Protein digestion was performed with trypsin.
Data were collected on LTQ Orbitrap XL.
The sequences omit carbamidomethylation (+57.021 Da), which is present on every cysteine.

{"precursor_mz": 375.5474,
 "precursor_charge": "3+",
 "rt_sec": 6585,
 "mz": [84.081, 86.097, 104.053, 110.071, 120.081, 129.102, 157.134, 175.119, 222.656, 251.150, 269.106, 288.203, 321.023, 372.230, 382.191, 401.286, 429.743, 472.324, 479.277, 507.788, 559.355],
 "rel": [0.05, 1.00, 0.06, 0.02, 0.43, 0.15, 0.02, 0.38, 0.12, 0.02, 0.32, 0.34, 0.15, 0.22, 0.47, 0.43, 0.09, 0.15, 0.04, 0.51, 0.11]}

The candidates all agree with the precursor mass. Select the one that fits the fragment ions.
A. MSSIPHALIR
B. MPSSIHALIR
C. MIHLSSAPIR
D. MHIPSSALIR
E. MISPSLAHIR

Answer: D

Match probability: 99%
Marked peaks: y1+ at 175.119 | y2+ at 288.203 | y3+ at 401.286 | y4+ at 472.324 | y5+ at 559.355 | b2+ at 269.106 | b3+ at 382.191 | internal HI at 251.150 | immonium L/I at 86.097 | immonium M at 104.053 | immonium H at 110.071